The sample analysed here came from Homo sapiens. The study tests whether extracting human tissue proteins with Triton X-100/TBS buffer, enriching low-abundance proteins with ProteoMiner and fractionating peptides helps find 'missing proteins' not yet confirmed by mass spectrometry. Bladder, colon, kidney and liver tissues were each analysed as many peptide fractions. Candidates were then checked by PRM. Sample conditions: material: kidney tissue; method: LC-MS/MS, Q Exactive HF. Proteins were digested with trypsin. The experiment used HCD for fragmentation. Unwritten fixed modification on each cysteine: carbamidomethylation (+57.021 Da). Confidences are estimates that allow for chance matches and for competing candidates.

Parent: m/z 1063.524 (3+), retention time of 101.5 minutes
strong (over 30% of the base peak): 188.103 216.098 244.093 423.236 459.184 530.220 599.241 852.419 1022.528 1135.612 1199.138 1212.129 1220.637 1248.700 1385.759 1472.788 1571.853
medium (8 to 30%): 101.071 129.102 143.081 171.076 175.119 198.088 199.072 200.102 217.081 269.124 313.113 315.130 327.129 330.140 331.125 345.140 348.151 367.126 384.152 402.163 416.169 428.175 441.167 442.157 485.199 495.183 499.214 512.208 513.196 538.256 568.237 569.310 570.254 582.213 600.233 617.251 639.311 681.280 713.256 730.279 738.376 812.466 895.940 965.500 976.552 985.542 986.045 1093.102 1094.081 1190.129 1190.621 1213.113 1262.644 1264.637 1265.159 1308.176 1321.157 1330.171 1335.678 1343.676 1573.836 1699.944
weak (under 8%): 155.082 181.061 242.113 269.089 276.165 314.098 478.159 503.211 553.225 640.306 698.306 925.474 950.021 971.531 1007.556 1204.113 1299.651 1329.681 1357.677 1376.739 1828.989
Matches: {"[+43.0058]-NTDQASMPDNTAAQKVSHLLGINVTDFTR isolated at M+1": "90%"}
PTMs: carbamylation on the N-terminus | Elemental formula: C133H215N41O48S | From protein: Myosin-9 (MYH9, P35579) | Protein positions: 359-387 | Taxon: Homo sapiens | Observed mass: 3187.550 Da (M+1 peak) | Order taken from the database: N1-Q4, P8-D9, N10-T11, A13-Q14
What each peak is: 175.119: y1; 276.165: y2; 423.236: y3; 538.256: y4; 639.311: y5; 738.376: y6; 852.419: y7; 965.500: y8; 1022.528: y9; 1135.612: y10; 1248.700: y11; 1385.759: y12; 1472.788: y13; 1571.853: y14; 1699.944: y15; 950.021: y17(2+); 985.542: y18(2+); 1093.102: y20(2+); 1199.138: y22(2+); 1264.637: y23(2+); 1308.176: y24(2+); 1343.676: y25(2+); 976.552: y18-H2O(2+); 1190.129: y22-H2O(2+); 1190.621: y22-NH3(2+); 1299.651: y24-NH3(2+); 143.081: internal-AA; 188.103: internal-NT-CO; 198.088: internal-NT-H2O; 199.072: internal-TD-H2O; 200.102: internal-QA; 216.098: internal-NT; 217.081: internal-TD; 244.093: internal-DQ; 313.113: internal-DNT-H2O; 315.130: internal-DQA; 327.129: internal-PDN; 331.125: internal-DNT; 345.140: internal-TDQ; 402.163: internal-DQAS; 428.175: internal-PDNT; 499.214: internal-PDNTA; 570.254: internal-PDNTAA; 101.071: imm. Q; 986.045: y18(2+) M+1